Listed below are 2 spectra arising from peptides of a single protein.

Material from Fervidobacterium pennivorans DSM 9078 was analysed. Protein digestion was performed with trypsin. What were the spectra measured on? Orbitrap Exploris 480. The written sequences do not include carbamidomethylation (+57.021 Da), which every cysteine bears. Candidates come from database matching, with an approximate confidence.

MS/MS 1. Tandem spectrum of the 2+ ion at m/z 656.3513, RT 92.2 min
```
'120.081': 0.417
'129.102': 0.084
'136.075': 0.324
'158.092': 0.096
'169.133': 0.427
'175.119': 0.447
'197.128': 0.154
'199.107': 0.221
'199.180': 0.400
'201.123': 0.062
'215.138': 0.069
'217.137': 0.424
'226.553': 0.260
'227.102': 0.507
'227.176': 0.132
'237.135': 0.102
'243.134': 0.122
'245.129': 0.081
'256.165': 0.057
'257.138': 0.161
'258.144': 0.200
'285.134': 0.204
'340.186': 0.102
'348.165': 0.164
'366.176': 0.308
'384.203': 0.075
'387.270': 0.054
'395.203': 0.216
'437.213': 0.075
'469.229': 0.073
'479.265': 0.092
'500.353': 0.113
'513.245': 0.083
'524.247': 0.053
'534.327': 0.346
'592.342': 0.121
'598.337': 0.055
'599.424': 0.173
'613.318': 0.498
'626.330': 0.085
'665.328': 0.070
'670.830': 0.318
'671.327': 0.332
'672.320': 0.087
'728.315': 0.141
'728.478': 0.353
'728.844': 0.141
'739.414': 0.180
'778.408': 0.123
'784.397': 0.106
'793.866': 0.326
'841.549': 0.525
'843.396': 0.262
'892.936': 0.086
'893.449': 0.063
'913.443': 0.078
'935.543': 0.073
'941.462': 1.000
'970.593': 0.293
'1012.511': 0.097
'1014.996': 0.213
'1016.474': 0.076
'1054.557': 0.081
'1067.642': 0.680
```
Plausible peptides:
1. SGIIYIIDFDR [almost certain, 99%]
Marked peaks: 120.08 imm. F; 136.08 imm. Y; 158.09 y1-NH3; 175.12 y1; 258.14 b3; 437.21 y3; 665.33 y5; 778.41 y6; 1054.56 y8
Likely also present: IMPEIEVLIVR/2 at m/z 656.39, with 245.13 b2; 387.27 y3; 500.35 y4; 599.42 y5; 841.55 y7; 970.59 y8; 1067.64 y9

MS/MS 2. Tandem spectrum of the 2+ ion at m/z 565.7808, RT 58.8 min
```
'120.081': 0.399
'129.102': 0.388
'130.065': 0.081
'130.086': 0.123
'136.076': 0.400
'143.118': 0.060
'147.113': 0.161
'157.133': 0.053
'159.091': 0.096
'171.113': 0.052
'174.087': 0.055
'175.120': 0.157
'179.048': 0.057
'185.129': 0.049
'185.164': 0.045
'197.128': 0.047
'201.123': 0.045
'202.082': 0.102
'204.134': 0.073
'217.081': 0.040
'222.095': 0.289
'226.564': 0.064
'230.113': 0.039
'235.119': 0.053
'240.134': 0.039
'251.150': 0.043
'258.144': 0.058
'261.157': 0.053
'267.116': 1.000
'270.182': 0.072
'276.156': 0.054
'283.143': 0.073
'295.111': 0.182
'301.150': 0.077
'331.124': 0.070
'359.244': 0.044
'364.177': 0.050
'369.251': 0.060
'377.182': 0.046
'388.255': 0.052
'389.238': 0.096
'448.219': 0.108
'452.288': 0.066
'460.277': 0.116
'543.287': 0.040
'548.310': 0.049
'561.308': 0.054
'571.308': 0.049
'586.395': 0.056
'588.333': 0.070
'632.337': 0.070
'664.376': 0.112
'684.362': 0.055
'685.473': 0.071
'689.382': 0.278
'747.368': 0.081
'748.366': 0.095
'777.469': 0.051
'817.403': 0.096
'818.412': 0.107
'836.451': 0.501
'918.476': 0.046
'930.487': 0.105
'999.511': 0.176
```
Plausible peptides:
1. MYFTQALEK [almost certain, 99%]
Marked peaks: 120.08 imm. F; 129.10 y1-H2O; 130.09 y1-NH3; 136.08 imm. Y; 147.11 y1; 157.13 internal-AL-CO; 185.13 internal-AL; 230.11 internal-TQ; 258.14 y2-H2O; 267.12 a2; 276.16 y2; 295.11 b2; 301.15 internal-TQA; 377.18 internal-FTQ; 389.24 y3; 448.22 internal-FTQA; 460.28 y4; 571.31 y5-NH3; 588.33 y5; 689.38 y6; 836.45 y7; 999.51 y8

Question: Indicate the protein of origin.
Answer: Uncharacterized protein (Ferpe_1318, H9UD02).

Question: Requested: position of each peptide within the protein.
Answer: MYFTQALEK (40-48), SGIIYIIDFDR (232-242).

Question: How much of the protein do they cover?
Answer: Of the 519 residues in the protein, the peptides cover 20, or 4%.